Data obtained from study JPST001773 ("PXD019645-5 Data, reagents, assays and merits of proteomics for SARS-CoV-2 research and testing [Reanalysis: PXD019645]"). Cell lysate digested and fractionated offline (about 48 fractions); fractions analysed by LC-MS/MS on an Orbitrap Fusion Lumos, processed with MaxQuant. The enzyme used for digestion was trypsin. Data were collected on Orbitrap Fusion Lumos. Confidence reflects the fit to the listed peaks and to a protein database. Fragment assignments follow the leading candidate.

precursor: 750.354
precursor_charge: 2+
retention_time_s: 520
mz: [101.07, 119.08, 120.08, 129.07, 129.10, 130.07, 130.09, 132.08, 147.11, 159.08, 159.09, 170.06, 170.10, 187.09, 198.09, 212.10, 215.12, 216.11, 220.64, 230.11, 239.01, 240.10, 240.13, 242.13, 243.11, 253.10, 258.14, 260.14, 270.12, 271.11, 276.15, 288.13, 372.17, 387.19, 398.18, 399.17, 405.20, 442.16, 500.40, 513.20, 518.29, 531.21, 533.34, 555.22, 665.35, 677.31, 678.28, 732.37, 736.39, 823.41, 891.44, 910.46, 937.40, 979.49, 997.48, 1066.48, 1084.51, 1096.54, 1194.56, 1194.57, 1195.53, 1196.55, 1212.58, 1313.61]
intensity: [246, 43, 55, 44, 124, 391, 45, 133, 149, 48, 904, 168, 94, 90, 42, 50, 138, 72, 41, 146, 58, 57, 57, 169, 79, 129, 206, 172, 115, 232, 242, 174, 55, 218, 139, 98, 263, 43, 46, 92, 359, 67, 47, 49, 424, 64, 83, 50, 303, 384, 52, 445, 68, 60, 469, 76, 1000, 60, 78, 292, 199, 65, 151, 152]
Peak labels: {"101.07": "imm. Q", "120.08": "imm. F", "129.10": "y1-H2O", "130.09": "y1-NH3", "147.11": "y1", "159.08": "internal SA", "159.09": "imm. W", "212.10": "internal TQ-H2O", "230.11": "internal TQ", "258.14": "y2-H2O", "260.14": "a2", "270.12": "b2-H2O", "276.15": "y2", "288.13": "b2", "387.19": "y3-H2O", "398.18": "b3-H2O", "399.17": "b3-NH3", "405.20": "y3", "518.29": "y4", "665.35": "y5", "736.39": "y6", "823.41": "y7", "910.46": "y8", "979.49": "y9-H2O", "997.48": "y9", "1084.51": "y10", "1194.57": "y11-H2O", "1195.53": "y11-NH3", "1212.58": "y11", "1313.61": "y12"}
ID: WTQSSSSAFLEEK
Probability correct: 99%
Not ruled out: none
Mods: none | Formula: C66H98N16O24 | Calculated monoisotopic mass: 1498.6940 Da | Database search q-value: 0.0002 | Precursor neutral mass: 1498.693 Da | Residues whose order the peaks leave open: none